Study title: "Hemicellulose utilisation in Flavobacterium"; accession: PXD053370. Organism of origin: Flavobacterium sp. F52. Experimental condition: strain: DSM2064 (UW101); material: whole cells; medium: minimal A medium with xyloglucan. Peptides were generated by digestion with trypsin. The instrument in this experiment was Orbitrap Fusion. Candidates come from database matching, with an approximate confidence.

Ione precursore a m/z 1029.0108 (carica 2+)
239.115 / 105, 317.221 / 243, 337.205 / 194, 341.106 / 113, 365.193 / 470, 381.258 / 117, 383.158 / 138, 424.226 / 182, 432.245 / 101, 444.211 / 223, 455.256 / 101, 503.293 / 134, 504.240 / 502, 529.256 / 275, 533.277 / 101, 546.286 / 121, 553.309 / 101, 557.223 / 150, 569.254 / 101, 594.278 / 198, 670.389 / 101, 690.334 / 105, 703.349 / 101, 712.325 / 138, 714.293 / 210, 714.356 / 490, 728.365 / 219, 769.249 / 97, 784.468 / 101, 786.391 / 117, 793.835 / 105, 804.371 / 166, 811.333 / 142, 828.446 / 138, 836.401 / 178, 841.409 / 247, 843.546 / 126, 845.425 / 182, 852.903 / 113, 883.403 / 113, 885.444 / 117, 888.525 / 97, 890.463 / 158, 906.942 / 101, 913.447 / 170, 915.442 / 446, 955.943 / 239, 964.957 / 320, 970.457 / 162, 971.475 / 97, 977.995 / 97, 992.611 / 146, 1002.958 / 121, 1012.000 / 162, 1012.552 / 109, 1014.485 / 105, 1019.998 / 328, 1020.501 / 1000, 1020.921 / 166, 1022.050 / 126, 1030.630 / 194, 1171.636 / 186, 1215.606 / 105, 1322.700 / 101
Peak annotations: 365.193 [b3], 504.240 [y4], 533.277 [b5-H2O], 714.356 [b6], 841.409 [y7], 906.942 [y15-NH3++], 915.442 [y15++], 955.943 [b16++], 970.457 [b8], 1019.998 [prec-H2O++], 1020.501 [prec-NH3++], 1215.606 [y10]
First choice: NIHSVYQQFVHTVENNK
Estimated probability: 99%
Competing matches: none close
Molecular formula: C91H137N27O28 | Intensity explained: 36% | Bond coverage: 8 of 16 | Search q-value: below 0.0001 | Measured neutral mass: 2056.007 Da | Residues whose order the peaks leave open: N1-I2, S4-Y6, F9-V10, H11-V13, E14-N16